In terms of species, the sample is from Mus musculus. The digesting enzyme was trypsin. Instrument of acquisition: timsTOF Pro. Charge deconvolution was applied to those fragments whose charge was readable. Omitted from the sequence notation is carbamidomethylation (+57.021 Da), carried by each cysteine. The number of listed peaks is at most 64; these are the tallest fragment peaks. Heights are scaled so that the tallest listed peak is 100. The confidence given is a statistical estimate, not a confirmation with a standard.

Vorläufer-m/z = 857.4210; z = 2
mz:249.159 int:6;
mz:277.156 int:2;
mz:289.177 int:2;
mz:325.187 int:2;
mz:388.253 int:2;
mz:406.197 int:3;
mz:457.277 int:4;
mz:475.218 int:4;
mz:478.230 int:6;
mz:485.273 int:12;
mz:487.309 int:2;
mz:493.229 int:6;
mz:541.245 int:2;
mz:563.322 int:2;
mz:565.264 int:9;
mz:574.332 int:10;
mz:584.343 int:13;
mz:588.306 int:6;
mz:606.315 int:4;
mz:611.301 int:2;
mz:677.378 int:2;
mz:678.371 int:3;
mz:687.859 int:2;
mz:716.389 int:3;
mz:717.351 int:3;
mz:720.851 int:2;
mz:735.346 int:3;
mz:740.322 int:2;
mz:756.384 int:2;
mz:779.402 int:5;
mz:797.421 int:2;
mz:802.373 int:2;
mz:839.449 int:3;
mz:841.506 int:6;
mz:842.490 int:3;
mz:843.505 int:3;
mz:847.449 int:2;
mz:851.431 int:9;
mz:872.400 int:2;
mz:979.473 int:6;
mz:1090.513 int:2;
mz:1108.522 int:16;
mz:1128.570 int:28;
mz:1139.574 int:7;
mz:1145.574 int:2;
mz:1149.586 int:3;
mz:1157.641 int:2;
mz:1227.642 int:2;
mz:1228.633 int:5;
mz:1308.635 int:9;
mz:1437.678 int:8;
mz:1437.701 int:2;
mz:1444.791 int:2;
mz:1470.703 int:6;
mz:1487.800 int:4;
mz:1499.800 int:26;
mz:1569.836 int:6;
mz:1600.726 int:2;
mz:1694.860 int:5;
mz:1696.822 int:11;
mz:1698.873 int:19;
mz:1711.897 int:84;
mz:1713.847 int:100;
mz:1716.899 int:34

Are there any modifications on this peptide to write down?
Yes. Modification(s): hydroxyisobutyrylation on K9.

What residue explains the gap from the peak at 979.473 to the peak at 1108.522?
The residue mass of glutamate (E) is 129.043, which matches the gap of 129.049.

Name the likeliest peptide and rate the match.
IYESIEEAK(hib)SEAMK (good)

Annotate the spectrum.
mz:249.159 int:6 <a2>;
mz:277.156 int:2 <b2>;
mz:289.177 int:2 <?>;
mz:325.187 int:2 <?>;
mz:388.253 int:2 <?>;
mz:406.197 int:3 <b3>;
mz:457.277 int:4 <?>;
mz:475.218 int:4 <b4-H2O>;
mz:478.230 int:6 <y4>;
mz:485.273 int:12 <?>;
mz:487.309 int:2 <?>;
mz:493.229 int:6 <b4>;
mz:541.245 int:2 <?>;
mz:563.322 int:2 <?>;
mz:565.264 int:9 <y5>;
mz:574.332 int:10 <?>;
mz:584.343 int:13 <?>;
mz:588.306 int:6 <b5-H2O>;
mz:606.315 int:4 <b5>;
mz:611.301 int:2 <y10²⁺>;
mz:677.378 int:2 <?>;
mz:678.371 int:3 <?>;
mz:687.859 int:2 <?>;
mz:716.389 int:3 <?>;
mz:717.351 int:3 <b6-H2O>;
mz:720.851 int:2 <?>;
mz:735.346 int:3 <b6>;
mz:740.322 int:2 <?>;
mz:756.384 int:2 <?>;
mz:779.402 int:5 <y6>;
mz:797.421 int:2 <?>;
mz:802.373 int:2 <?>;
mz:839.449 int:3 <?>;
mz:841.506 int:6 <?>;
mz:842.490 int:3 <?>;
mz:843.505 int:3 <?>;
mz:847.449 int:2 <?>;
mz:851.431 int:9 <?>;
mz:872.400 int:2 <?>;
mz:979.473 int:6 <y8>;
mz:1090.513 int:2 <y9-H2O>;
mz:1108.522 int:16 <y9>;
mz:1128.570 int:28 <?>;
mz:1139.574 int:7 <?>;
mz:1145.574 int:2 <?>;
mz:1149.586 int:3 <b9>;
mz:1157.641 int:2 <?>;
mz:1227.642 int:2 <?>;
mz:1228.633 int:5 <?>;
mz:1308.635 int:9 <y11>;
mz:1437.678 int:8 <y12>;
mz:1437.701 int:2 <?>;
mz:1444.791 int:2 <?>;
mz:1470.703 int:6 <?>;
mz:1487.800 int:4 <?>;
mz:1499.800 int:26 <?>;
mz:1569.836 int:6 <?>;
mz:1600.726 int:2 <y13>;
mz:1694.860 int:5 <?>;
mz:1696.822 int:11 <?>;
mz:1698.873 int:19 <?>;
mz:1711.897 int:84 <?>;
mz:1713.847 int:100 <?>;
mz:1716.899 int:34 <?>

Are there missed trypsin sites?
Missed sites: 0.

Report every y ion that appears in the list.
y4, y5, y6, y8, y9, y10, y11, y12 and y13.